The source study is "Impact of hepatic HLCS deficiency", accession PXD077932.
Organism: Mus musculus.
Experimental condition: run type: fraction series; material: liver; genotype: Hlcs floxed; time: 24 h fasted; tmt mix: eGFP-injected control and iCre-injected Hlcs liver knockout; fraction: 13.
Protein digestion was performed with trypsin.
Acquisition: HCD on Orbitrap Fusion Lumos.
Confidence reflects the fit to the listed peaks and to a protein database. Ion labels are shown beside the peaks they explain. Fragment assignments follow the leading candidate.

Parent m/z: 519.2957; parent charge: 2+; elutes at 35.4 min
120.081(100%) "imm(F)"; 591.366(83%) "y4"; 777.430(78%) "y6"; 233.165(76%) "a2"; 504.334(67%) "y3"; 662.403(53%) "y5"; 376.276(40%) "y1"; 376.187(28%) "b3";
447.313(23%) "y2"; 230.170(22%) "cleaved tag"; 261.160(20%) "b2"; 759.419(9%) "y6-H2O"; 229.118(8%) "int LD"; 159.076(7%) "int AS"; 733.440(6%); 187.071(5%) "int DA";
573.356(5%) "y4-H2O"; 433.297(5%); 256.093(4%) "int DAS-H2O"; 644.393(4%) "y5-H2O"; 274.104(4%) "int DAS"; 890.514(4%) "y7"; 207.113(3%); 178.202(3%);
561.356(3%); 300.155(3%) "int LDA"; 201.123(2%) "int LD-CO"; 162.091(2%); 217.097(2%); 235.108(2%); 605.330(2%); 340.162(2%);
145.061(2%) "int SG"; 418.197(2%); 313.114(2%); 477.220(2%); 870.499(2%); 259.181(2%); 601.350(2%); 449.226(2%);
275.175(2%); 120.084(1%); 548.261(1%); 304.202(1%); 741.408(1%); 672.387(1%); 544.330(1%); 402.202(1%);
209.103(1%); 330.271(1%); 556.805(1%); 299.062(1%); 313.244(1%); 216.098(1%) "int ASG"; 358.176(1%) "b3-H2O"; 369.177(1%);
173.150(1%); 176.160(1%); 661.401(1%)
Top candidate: FLDASGAK(tmt) - 0.99
Molecular formula: C44[13C]4H77N10[15N]O14
Calculated monoisotopic mass: 1036.5756 Da
Precursor error: +1.2 ppm
Matched intensity: 91%
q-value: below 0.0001
Protein's organism: Mus musculus
Order not shown by the fragments: none